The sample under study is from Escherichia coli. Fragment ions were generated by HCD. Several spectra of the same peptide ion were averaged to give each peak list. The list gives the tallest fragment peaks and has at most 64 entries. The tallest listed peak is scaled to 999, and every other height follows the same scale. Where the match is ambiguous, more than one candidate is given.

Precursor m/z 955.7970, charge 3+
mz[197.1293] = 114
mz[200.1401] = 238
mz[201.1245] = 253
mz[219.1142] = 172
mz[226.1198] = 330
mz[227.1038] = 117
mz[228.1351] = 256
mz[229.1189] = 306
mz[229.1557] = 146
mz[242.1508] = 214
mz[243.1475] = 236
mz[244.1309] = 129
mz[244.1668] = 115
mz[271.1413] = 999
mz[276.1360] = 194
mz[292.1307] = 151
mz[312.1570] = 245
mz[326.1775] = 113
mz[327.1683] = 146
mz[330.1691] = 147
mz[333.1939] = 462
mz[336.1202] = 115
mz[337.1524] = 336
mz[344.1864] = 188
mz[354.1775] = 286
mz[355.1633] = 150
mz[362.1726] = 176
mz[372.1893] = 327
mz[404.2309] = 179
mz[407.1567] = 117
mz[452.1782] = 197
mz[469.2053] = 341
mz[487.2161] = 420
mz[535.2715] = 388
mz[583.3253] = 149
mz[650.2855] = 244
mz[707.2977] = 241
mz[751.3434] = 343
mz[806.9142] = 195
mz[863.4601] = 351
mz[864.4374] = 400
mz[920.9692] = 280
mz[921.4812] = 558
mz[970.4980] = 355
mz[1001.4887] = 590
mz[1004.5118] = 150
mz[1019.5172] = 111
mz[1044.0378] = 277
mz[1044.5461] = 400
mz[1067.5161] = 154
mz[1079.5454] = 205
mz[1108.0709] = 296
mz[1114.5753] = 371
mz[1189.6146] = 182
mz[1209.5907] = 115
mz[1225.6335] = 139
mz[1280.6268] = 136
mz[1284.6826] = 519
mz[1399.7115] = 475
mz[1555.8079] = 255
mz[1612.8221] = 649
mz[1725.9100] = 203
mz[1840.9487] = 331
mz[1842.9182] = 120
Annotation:
| m/z | ion |
|---|---|
| 333.1939 | y2 |
| 404.2309 | y3 |
| 535.2715 | y4 |
| 751.3434 | y6 |
| 864.4374 | y7 |
| 1001.4887 | y8 |
| 1114.5753 | y9 |
| 1284.6826 | y11 |
| 1399.7115 | y12 |
| 1555.8079 | y14 |
| 1612.8221 | y15 |
| 806.9142 | y15++ |
| 1725.9100 | y16 |
| 863.4601 | y16++ |
| 1840.9487 | y17 |
| 920.9692 | y17++ |
| 970.4980 | y18++ |
| 1044.0378 | y19++ |
| 1108.0709 | y21++ |
| 1189.6146 | y22++ |
| 228.1351 | b2 |
| 312.1570 | b3-NH3 |
| 200.1401 | a2 |
| 201.1245 | internal DL-CO |
| 219.1142 | internal AF |
| 229.1189 | internal DL |
| 276.1360 | internal GAF |
| 292.1307 | internal YGA |
| 330.1691 | internal ITD |
| 362.1726 | internal FVD |
| 921.4812 | y17++ iso1 |
| 1044.5461 | y19++ iso1 |
Rank 1: NLTD(co2)YGAFVDLGGVDGLLHITDMAWK, probability 99%
Chemical formula: C129H193N31O41S | Theoretical neutral mass: 2864.3691 Da | Cleavages seen: 18 of 25 | Residues the ladder does not order: N1-L2, T3-D4, G6-A7, G13-V14, G16-L17, T21-D22, W25-K26